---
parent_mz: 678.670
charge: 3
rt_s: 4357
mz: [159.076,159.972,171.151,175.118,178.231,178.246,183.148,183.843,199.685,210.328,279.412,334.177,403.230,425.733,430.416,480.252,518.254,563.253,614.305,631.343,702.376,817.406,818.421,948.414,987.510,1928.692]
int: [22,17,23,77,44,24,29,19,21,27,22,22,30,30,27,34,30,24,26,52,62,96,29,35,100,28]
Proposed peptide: VKPAGS(ph)VNDVGLDALDLDR, fairly confident, 90%
PTMs: phosphorylation on S6 | Formula: C83H141N24O33P | Calculated mass: 2032.9831 Da | Explained intensity: 54% | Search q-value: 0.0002 | From protein: Ena/VASP-like protein (Evl, P70429) | Position in protein: 362-380 | Species: Mus musculus
Labelled peaks:
m/z 175.118: y1
m/z 403.230: y3
m/z 518.254: y4
m/z 614.305: y5-NH3
m/z 631.343: y5
m/z 702.376: y6
m/z 817.406: y7
m/z 948.414: b9
m/z 987.510: y9

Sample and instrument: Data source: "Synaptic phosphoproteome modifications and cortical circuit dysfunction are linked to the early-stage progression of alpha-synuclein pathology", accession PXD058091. This one is from Mus musculus. The sample: strain: C57; material: sensorimotor cortex homogenate; treatment: alpha-synuclein preformed fibrils; time: 3 months post-injection; extract: phosphopeptide enrichment (PolyMAC). Digestion protease: trypsin. Spectra were recorded on Orbitrap Fusion Lumos using HCD fragmentation.